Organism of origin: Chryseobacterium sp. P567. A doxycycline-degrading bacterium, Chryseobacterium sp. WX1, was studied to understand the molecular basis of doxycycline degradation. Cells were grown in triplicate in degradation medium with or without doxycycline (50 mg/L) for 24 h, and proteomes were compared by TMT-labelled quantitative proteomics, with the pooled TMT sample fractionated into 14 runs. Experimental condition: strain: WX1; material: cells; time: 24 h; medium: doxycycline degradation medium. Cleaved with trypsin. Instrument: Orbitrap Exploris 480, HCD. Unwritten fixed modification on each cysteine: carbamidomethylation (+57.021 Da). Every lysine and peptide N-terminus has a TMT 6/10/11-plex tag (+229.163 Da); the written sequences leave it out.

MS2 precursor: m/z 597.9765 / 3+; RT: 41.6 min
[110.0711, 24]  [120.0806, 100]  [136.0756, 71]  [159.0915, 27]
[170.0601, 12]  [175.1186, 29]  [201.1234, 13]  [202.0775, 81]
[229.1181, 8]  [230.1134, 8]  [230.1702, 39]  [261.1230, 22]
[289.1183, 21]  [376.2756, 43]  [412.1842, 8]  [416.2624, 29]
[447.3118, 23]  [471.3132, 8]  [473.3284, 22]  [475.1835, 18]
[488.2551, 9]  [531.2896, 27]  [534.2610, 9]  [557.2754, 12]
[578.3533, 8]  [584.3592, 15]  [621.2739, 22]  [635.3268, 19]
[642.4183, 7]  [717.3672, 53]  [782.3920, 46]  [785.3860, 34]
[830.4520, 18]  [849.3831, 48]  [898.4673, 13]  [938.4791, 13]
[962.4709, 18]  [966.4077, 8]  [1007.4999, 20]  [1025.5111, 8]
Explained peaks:
175.1186 → y1
416.2624 → y3
531.2896 → y4
717.3672 → y5
830.4520 → y6
621.2739 → b3
849.3831 → b5
962.4709 → b6
635.3268 → y10-NH3++
557.2754 → b3-CH4SO
785.3860 → b5-CH4SO
898.4673 → b6-CH4SO
159.0915 → Imm-W
230.1702 → whole tag
Candidate: M[+15.9949]EDIDLLWDIQR
Assignment confidence: near certain, 99%
Modifications: oxidation on M1
Chemical formula: C76[13C]4H127N18[15N]O25S
Theoretical neutral mass: 1790.9076 Da
Cleavages seen: 7 of 11
Measured neutral mass: 1790.908 Da
Residues the ladder does not order: M1-D3, I4-D5, I10-Q11